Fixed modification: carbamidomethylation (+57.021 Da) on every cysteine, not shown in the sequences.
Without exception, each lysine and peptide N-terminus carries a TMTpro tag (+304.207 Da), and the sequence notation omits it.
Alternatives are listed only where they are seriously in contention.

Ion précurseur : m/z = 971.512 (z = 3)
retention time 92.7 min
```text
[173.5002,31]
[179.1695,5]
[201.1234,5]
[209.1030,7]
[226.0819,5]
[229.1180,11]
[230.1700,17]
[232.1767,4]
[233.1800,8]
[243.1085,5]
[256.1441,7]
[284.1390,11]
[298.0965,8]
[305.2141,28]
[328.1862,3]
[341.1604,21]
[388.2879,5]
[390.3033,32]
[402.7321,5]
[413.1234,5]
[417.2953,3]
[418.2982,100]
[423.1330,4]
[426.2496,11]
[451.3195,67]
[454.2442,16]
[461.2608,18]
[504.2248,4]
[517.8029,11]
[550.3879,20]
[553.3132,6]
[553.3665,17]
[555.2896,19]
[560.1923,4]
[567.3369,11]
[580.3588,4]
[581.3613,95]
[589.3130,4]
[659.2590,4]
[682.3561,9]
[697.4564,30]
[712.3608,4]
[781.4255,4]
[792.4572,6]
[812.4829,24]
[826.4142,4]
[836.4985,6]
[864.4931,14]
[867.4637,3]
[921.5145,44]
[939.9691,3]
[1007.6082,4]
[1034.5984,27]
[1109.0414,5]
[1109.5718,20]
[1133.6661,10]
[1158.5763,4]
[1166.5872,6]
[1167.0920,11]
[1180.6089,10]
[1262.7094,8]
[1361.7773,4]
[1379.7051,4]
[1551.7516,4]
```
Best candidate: LYPWGIVEVENQAHCDFVK
ID confidence: secure
Calculated mass: 2911.5188 Da | Explained intensity: 80% | Backbone bonds with an ion: 14 of 18 | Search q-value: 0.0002
Peak identities:
201.1234  internal VE-CO
209.1030  internal AH
229.1180  internal VE
243.1085  internal NQ
256.1441  internal PW-CO
284.1390  internal PW
298.0965  internal HC
305.2141  cleaved tag
328.1862  internal VEV
341.1604  internal PWG
390.3033  a1
413.1234  internal HCD
418.2982  b1
423.1330  internal CDF
451.3195  y1
454.2442  internal PWGI
504.2248  internal YPWG
550.3879  y2
553.3132  internal PWGIV
553.3665  a2
555.2896  y6++
560.1923  internal HCDF
581.3613  b2
682.3561  internal PWGIVE
697.4564  y3
812.4829  y4
836.4985  a4
864.4931  b4
921.5145  b5
939.9691  y13++
1034.5984  b6
1109.5718  y6
1133.6661  b7
1166.5872  y17++
1167.0920  y17++ isotope
1180.6089  y7
1262.7094  b8
1361.7773  b9
1551.7516  y10

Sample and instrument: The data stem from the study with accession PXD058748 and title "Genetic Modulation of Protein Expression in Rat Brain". The sample was sourced from Rattus norvegicus. Conditions of this sample: material: whole brain. Digested with trypsin. Acquisition details: instrument Orbitrap Fusion, fragmentation HCD.